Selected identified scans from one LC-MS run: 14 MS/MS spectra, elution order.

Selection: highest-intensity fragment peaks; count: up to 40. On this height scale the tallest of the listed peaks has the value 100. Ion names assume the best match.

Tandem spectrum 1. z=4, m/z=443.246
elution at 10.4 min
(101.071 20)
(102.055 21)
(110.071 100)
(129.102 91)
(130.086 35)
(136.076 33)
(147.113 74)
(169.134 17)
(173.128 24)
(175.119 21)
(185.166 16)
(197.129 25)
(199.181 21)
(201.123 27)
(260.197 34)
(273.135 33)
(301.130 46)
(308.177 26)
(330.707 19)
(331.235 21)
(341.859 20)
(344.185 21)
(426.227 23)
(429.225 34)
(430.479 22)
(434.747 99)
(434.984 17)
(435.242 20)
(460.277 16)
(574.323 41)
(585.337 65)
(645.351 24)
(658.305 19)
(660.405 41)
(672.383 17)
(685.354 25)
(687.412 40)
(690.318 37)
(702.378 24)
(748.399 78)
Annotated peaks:
ion	m/z
y1	147.113
y2	260.197
y3	331.235
y4	460.277
y5	574.323
y6	702.378
b3	429.225
y1-H2O	129.102
y1-NH3	130.086
y6-NH3	685.354
b7-NH3(2+)	426.227
immonium Q	101.071
immonium E	102.055
immonium H	110.071
immonium Y	136.076
Putative IDs: {"KYHPDKVVTQNEAIK": "99%"}

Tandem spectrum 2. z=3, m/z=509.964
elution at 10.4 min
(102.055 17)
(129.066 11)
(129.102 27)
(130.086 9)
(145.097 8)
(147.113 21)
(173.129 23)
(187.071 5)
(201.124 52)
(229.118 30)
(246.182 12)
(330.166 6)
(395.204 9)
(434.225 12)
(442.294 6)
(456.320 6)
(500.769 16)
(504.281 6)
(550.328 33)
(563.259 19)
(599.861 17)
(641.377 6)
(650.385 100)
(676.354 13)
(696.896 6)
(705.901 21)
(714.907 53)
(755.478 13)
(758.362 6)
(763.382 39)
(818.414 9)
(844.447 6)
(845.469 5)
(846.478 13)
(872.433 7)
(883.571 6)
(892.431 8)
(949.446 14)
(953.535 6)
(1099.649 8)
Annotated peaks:
ion	m/z
y1	147.113
y2	246.182
y4	456.320
y7	755.478
y8	883.571
y8(2+)	442.294
y10	1099.649
y10(2+)	550.328
y11(2+)	599.861
y12(2+)	650.385
y13(2+)	714.907
b2	229.118
b3	330.166
y1-H2O	129.102
y1-NH3	130.086
y12-H2O(2+)	641.377
y13-H2O(2+)	705.901
a2	201.124
immonium E	102.055
Putative IDs: {"VETVSEKGKNPIVK": "99%"}
Further peaks fit a co-eluting peptide: AGESIESAEK, 2+, precursor 510.75. Ions: b2 129.066, y4 434.225, y6 676.354, y7 763.382, y8 892.431, y9 949.446

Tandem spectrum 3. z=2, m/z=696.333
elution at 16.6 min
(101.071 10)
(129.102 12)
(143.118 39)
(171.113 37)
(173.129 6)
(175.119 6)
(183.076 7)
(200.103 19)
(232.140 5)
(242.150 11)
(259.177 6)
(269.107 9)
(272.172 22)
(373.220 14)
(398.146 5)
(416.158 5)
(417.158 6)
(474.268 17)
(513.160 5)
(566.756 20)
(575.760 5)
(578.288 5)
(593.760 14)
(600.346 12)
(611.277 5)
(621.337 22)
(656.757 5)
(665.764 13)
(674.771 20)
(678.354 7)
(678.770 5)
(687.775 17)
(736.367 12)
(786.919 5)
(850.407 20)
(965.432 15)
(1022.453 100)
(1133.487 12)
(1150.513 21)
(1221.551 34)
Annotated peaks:
ion	m/z
y1	175.119
y2	272.172
y3	373.220
y4	474.268
y5	621.337
y6	736.367
y7	850.407
y8	965.432
y9	1022.453
y10	1150.513
y10(2+)	575.760
y11	1221.551
y11(2+)	611.277
b2	171.113
b3	242.150
y10-NH3	1133.487
y10-H2O(2+)	566.756
a2	143.118
AQ internal	200.103
immonium Q	101.071
Putative IDs: {"AVAQGDNDFTTPR": "99%"}

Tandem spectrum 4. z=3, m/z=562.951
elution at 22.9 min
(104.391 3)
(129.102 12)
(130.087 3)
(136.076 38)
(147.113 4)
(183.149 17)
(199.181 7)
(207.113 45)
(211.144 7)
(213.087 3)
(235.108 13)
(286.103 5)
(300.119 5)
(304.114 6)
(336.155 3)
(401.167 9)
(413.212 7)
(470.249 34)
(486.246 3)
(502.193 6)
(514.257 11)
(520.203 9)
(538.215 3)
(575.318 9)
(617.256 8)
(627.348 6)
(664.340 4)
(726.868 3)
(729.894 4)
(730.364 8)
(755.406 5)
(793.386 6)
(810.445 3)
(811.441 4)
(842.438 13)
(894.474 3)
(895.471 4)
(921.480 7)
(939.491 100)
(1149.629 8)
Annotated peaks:
ion	m/z
y1	147.113
y3	413.212
y3(2+)	207.113
y4	514.257
y5	627.348
y6	755.406
y7	842.438
y8	939.491
y8(2+)	470.249
y10	1149.629
y10(2+)	575.318
y13(2+)	726.868
b2	235.108
b3	336.155
b5	538.215
y1-H2O	129.102
y1-NH3	130.087
y8-H2O	921.480
b5-H2O	520.203
b6-H2O	617.256
PI-CO internal	183.149
PI internal	211.144
DP internal	213.087
TSD-H2O internal	286.103
SDP internal	300.119
TSD internal	304.114
TSDP internal	401.167
PSQLTH internal	664.340
immonium Y	136.076
Putative IDs: {"AYTSDPIPSQLTHEK": "99%"}

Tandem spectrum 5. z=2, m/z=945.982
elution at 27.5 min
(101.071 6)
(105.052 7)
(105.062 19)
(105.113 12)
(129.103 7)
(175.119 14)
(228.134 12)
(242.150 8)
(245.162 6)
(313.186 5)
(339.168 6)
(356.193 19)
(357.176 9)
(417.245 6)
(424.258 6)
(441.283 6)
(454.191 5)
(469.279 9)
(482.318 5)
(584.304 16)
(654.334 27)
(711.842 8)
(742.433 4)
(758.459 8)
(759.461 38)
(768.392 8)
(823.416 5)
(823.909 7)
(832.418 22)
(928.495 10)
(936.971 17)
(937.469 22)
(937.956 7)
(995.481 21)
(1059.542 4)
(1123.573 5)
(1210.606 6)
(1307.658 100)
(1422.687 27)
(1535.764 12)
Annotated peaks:
ion	m/z
y1	175.119
y3	417.245
y7	832.418
y8	995.481
y9	1123.573
y10	1210.606
y11	1307.658
y11(2+)	654.334
y12	1422.687
y12(2+)	711.842
y13	1535.764
b3	228.134
b4	356.193
b5	469.279
b6	584.304
b8	768.392
b10	1059.542
y14-H2O(2+)	823.416
y14-NH3(2+)	823.909
b4-NH3	339.168
a5	441.283
precursor-H2O(2+)	936.971
precursor-NH3(2+)	937.469
IQ internal	242.150
PSK internal	313.186
QLD internal	357.176
immonium Q	101.071
Putative IDs: {"GGIQLDPSKYSQAELER": "99%"}

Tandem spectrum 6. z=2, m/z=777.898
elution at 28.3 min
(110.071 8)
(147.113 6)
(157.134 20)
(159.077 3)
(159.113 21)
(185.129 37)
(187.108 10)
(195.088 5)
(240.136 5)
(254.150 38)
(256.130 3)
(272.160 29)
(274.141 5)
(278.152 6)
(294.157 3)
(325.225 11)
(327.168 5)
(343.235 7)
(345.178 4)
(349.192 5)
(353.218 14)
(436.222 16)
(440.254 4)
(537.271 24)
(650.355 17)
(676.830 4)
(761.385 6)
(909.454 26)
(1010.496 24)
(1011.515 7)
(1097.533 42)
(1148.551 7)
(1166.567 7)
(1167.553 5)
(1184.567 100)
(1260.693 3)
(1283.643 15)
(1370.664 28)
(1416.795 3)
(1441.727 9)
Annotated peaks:
ion	m/z
y1	147.113
y2	278.152
y3	349.192
y4	436.222
y5	537.271
y6	650.355
y8	909.454
y9	1010.496
y10	1097.533
y11	1184.567
y12	1283.643
y13	1370.664
b2	185.129
b3	272.160
y7-NH3	761.385
y13-H2O(2+)	676.830
b3-H2O	254.150
b4-H2O	353.218
b5-H2O	440.254
a2	157.134
AS internal	159.077
SV-CO internal	159.113
SV internal	187.108
SVS-H2O internal	256.130
SVS internal	274.141
ASVS internal	345.178
Putative IDs: {"IASVSSTMQITSAMK": "99%"}

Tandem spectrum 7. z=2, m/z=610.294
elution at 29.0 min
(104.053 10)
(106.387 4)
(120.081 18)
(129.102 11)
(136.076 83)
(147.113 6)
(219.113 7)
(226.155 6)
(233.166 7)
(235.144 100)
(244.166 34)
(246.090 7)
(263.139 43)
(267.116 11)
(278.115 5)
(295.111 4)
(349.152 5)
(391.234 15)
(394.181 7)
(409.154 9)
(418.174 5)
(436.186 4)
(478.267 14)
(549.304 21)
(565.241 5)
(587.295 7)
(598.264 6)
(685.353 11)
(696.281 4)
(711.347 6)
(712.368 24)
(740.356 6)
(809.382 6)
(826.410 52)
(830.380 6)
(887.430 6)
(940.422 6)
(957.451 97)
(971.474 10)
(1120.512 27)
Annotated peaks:
ion	m/z
y1	147.113
y2	244.166
y3	391.234
y4	478.267
y5	549.304
y6	712.368
y7	826.410
y8	957.451
y9	1120.512
b2	263.139
b3	394.181
y1-H2O	129.102
y2-H2O	226.155
y7-NH3	809.382
y8-NH3	940.422
a2	235.144
MN internal	246.090
YM-CO internal	267.116
NY internal	278.115
YM internal	295.111
NYA internal	349.152
YMN internal	409.154
NYAS internal	436.186
immonium M	104.053
immonium F	120.081
immonium Y	136.076
Putative IDs: {"VYMNYASFPK": "99%"}

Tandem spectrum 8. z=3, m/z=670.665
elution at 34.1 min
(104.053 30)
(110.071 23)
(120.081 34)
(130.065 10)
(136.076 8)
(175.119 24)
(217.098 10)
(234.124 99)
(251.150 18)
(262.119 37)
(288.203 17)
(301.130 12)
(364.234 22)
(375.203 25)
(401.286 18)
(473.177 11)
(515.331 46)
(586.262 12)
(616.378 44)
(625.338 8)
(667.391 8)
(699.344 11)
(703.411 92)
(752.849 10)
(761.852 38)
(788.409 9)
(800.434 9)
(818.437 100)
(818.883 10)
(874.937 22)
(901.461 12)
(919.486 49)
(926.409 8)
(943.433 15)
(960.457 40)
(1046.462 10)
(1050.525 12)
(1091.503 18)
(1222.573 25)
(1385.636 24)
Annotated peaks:
ion	m/z
y1	175.119
y2	288.203
y3	401.286
y4	515.331
y5	616.378
y6	703.411
y7	818.437
y8	919.486
y9	1050.525
y11	1222.573
y12	1385.636
y13(2+)	761.852
y15(2+)	874.937
b2	262.119
b3	375.203
b6	788.409
b8	960.457
b9	1091.503
y13-H2O(2+)	752.849
b8-NH3	943.433
a2	234.124
LH internal	251.150
HY internal	301.130
ILH internal	364.234
HYGD internal	473.177
immonium M	104.053
immonium H	110.071
immonium F	120.081
immonium Y	136.076
Putative IDs: {"NFILHYGDMTDSTNLIR": "99%"}

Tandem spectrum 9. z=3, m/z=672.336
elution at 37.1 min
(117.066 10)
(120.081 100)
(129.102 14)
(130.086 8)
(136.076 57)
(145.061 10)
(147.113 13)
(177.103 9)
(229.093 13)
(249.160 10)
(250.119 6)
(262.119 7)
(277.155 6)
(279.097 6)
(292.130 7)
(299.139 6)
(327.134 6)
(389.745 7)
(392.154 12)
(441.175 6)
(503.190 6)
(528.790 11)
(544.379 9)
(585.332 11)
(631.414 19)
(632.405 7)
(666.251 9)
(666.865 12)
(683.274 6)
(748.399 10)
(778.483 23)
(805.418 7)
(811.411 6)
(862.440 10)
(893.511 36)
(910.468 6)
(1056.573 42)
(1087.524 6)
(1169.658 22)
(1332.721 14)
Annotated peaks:
ion	m/z
y1	147.113
y5	544.379
y6	631.414
y7	778.483
y7(2+)	389.745
y8	893.511
y9	1056.573
y9(2+)	528.790
y10	1169.658
y10(2+)	585.332
y11	1332.721
y11(2+)	666.865
y12(2+)	748.399
y13(2+)	805.418
y14(2+)	862.440
b2	145.061
b3	292.130
b6	683.274
y1-H2O	129.102
y1-NH3	130.086
b5-NH3	503.190
b6-NH3	666.251
a2	117.066
NN internal	229.093
YL-CO internal	249.160
FN internal	262.119
YL internal	277.155
YD internal	279.097
YY-CO internal	299.139
YY internal	327.134
NNY internal	392.154
NYY internal	441.175
immonium F	120.081
immonium Y	136.076
Putative IDs: {"SGFNNYYLYDFSGKLVK": "99%"}

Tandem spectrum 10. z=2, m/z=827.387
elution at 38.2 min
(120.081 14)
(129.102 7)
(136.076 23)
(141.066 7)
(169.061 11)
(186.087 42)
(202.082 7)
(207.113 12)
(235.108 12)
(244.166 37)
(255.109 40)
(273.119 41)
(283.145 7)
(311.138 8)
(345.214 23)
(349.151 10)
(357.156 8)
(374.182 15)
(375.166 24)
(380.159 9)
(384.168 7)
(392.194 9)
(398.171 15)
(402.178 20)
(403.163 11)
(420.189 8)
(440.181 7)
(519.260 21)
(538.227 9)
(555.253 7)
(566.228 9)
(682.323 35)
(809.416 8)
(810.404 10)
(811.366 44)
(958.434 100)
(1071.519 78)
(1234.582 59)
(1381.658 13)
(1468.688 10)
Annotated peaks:
ion	m/z
y2	244.166
y3	345.214
y4	519.260
y5	682.323
y6	811.366
y7	958.434
y8	1071.519
y9	1234.582
y10	1381.658
y11	1468.688
b2	186.087
b3	273.119
b4	420.189
y1-H2O	129.102
b2-NH3	169.061
b3-H2O	255.109
b4-H2O	402.178
b4-NH3	403.163
b5-NH3	566.228
a4	392.194
NS internal	202.082
SF-CO internal	207.113
SF internal	235.108
FY-CO internal	283.145
FY internal	311.138
NSF internal	349.151
SFY-H2O internal	380.159
SFY internal	398.171
FEY internal	440.181
immonium F	120.081
immonium Y	136.076
Putative IDs: {"ANSFYLFEYC[+71.0371]TPK": "90%"}

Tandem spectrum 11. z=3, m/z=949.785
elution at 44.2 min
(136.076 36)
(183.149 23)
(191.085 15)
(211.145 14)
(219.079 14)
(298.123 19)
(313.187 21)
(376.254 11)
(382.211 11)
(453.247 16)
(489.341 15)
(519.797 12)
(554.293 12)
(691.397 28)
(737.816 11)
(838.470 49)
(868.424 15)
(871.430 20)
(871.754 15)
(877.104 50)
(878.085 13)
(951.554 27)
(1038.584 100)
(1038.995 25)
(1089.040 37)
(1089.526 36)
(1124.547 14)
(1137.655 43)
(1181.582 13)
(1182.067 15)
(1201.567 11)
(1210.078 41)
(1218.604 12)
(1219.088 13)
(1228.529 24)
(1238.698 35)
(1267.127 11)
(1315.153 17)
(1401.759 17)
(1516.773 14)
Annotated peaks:
ion	m/z
y3	376.254
y4	489.341
y6	691.397
y7	838.470
y8	951.554
y9	1038.584
y9(2+)	519.797
y10	1137.655
y11	1238.698
y12	1401.759
y13	1516.773
y19(2+)	1089.040
y20(2+)	1124.547
y21(2+)	1181.582
y22(2+)	1210.078
y24(2+)	1315.153
y24(3+)	877.104
b2	219.079
y22-NH3(2+)	1201.567
b3-H2O	298.123
a2	191.085
PL-CO internal	183.149
PL internal	211.145
PLGN internal	382.211
PLGNA internal	453.247
PLGNAT internal	554.293
immonium Y	136.076
Putative IDs: {"MSPLGNATAQDC[+71.0371]ADYTVSLFSDLTKK": "90%"}

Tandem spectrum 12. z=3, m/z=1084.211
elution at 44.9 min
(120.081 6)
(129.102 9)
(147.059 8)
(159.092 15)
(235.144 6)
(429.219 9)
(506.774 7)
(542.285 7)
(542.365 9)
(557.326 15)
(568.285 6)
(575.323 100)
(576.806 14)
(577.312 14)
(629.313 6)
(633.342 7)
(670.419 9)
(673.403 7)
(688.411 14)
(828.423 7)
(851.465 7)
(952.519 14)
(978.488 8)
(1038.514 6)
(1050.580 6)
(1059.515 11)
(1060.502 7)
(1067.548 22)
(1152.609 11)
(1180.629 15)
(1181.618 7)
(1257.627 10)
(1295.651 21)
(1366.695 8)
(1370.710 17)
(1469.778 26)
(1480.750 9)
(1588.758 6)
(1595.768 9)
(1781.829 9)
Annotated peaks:
ion	m/z
y5	575.323
y6	688.411
y7	851.465
y8	952.519
y9	1067.548
y10	1180.629
y11	1295.651
y12	1366.695
y13	1480.750
y14	1595.768
y15	1781.829
b5	557.326
b6	670.419
b10(2+)	506.774
b11(2+)	542.285
b12	1257.627
b12(2+)	629.313
b13	1370.710
b14	1469.778
b15(2+)	828.423
b18(2+)	978.488
y1-H2O	129.102
PTMV internal	429.219
immonium W	159.092
Putative IDs: {"KSVLELGGNNAC[+71.0371]IVWDNADLDTYIPTMVK": "90%"}

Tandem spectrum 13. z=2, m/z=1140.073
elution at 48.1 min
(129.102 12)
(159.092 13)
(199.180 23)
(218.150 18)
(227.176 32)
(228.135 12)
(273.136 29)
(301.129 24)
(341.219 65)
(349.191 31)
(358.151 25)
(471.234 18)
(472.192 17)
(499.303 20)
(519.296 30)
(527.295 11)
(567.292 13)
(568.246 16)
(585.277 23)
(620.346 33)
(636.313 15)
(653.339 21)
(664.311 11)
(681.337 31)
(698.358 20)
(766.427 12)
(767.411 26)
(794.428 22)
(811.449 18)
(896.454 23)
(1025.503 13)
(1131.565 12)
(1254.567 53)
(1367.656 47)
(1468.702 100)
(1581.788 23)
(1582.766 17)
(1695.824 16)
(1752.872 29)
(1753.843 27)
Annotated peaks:
ion	m/z
y2	218.150
y3	349.191
y5	519.296
y6	620.346
y7	767.411
y8	896.454
y9	1025.503
y11	1254.567
y12	1367.656
y13	1468.702
y14	1581.788
y15	1695.824
y16	1752.872
b2	227.176
b3	341.219
b4	527.295
b6	698.358
b7	811.449
y1-H2O	129.102
b5-NH3	567.292
b6-NH3	681.337
b7-NH3	794.428
a2	199.180
a4	499.303
precursor-NH3(2+)	1131.565
LN internal	228.135
NW-CO internal	273.136
NW internal	301.129
NWG internal	358.151
LNWG internal	471.234
NWGN internal	472.192
immonium W	159.092
Putative IDs: {"ILNWGNITLDNEEFTGLMAK": "99%"}

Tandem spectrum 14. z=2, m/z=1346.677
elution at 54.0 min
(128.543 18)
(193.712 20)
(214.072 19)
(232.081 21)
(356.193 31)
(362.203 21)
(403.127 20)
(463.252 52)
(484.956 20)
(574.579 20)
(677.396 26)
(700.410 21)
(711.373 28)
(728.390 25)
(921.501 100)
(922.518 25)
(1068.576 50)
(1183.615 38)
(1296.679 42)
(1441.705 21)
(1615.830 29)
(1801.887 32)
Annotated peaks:
ion	m/z
y3	362.203
y4	463.252
y6	677.396
y8	921.501
y9	1068.576
y10	1183.615
y11	1296.679
y14	1615.830
y16	1801.887
b7	728.390
b7-NH3	711.373
Putative IDs: {"VSNLSNLYSVDGFIDFPFTITNTK": "90%"}

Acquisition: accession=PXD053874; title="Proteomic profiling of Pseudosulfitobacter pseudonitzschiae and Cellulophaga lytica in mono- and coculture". Organisms in this study: Cellulophaga lytica and Pseudosulfitobacter pseudonitzschiae. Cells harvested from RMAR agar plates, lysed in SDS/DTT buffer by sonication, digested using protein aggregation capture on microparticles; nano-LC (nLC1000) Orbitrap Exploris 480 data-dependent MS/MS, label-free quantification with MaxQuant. The sample: material: cells from agar colonies; medium: RMAR agar (1.2% agar). Proteolysis: trypsin. Spectra from Orbitrap Exploris 480, fragmentation method HCD.